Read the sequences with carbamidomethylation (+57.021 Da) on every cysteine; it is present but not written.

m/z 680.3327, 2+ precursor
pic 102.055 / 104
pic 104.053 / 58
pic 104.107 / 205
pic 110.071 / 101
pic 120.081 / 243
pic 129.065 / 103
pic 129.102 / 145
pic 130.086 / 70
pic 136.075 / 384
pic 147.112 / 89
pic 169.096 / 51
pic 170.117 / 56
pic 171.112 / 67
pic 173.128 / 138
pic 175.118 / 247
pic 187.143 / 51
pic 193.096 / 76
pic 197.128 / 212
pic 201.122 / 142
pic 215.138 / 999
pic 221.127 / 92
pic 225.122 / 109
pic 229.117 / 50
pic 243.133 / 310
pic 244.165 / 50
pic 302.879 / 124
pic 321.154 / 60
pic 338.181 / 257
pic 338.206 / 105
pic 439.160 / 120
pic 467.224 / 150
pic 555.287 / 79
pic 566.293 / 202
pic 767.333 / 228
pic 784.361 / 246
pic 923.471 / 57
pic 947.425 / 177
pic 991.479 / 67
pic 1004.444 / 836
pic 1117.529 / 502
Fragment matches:
102.055 → a1
136.075 → immonium Y
171.112 → internal-LG
175.118 → y1
201.122 → internal-VE-28
215.138 → a2
225.122 → b2-18
229.117 → internal-VE
243.133 → b2
321.154 → y2-17
338.181 → y2
338.206 → b3-18
439.160 → internal-GYW(diox)
467.224 → y3
566.293 → y4
767.333 → y5-17
784.361 → y5
947.425 → y6
1004.444 → y7
1117.529 → y8
Proposed peptide: EILGYW(diox)VEYR (90%)
Mods: dioxidation on W6
Intensity explained: 72%
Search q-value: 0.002
Protein: Titin (Ttn, A2ASS6)
Order not shown by the fragments: E1-I2

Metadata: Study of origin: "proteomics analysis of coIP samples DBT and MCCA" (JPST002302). Derived from Mus musculus. Conditions of this sample: genotype: wild type; treatment: anti-MCCA antibody pull-down. Digestion enzyme: trypsin. Instrument and fragmentation method: Q Exactive, HCD.